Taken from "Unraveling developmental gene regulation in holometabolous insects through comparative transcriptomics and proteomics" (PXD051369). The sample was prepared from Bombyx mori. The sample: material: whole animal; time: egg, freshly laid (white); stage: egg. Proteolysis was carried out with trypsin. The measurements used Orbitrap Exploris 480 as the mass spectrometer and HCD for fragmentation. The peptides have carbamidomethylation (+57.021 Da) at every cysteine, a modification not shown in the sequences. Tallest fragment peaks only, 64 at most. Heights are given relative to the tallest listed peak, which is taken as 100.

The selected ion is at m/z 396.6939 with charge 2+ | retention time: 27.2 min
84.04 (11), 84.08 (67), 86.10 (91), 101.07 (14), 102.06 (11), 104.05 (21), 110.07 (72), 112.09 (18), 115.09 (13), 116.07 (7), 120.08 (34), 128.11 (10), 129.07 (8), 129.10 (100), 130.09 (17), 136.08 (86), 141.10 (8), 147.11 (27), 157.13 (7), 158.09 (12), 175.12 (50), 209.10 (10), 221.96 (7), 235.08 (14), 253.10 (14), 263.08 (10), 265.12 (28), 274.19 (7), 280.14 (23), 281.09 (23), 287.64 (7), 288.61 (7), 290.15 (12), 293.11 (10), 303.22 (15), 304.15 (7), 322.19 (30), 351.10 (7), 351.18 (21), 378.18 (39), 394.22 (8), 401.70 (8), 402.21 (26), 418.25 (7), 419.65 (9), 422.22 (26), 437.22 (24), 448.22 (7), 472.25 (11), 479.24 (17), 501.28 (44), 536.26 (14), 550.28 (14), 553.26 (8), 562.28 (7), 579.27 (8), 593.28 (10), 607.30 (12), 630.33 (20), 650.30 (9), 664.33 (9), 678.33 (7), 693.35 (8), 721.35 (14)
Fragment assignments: 175.12 [y1 +R] | 550.28 [y5] | 607.30 [y6 +G] | 304.15 [y6++] | 664.33 [y7 +G] | 101.07 [a1] | 158.09 [a2] | 84.04 [Imm-Q-NH3] | 112.09 [Imm-R-NH3] | 120.08 [Imm-F]
Candidate: QGGNFGGR [0.65]; or none of these [0.35]
Measured neutral mass: 791.373 Da